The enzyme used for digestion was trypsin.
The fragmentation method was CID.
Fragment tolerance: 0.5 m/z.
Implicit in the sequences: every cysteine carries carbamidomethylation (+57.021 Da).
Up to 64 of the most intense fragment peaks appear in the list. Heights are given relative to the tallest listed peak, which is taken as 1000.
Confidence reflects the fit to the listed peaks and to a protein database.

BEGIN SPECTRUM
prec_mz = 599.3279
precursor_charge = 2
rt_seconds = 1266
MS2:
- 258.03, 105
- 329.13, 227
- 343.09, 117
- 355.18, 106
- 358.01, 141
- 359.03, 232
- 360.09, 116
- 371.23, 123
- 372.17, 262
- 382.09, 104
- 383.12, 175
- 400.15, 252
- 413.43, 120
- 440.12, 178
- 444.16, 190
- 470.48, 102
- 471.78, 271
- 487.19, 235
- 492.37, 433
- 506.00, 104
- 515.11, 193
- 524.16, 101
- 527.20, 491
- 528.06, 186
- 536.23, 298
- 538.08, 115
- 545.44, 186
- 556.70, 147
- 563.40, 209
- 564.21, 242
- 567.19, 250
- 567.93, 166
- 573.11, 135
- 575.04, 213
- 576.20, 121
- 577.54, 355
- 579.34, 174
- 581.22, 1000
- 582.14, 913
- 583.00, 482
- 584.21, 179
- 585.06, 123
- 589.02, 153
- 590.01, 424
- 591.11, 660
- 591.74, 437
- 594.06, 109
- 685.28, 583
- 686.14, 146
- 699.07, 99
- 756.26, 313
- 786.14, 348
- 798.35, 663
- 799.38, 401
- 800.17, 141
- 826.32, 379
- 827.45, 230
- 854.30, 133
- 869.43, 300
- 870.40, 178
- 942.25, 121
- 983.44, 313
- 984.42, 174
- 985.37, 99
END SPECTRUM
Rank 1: TLNAPVDDPKK
Est. probability: 99%
Also possible: none found
Molecular formula: C52H88N14O18 | Mass error: +1.0 ppm | Cleavages seen: 5 of 10 | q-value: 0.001 | Precursor neutral mass: 1196.641 Da | Residues the ladder does not order: T1-L2, P5-D7, P9-K11
Peak labels:
329.13 → b3
355.18 → y3-NH3
372.17 → y3
382.09 → b4-H2O
383.12 → b4-NH3
400.15 → b4
487.19 → y4
492.37 → y9²⁺
590.01 → parent-H2O²⁺
798.35 → y7
799.38 → y7 isotope
826.32 → b8
827.45 → b8 isotope
869.43 → y8
870.40 → y8 isotope
983.44 → y9
984.42 → y9 isotope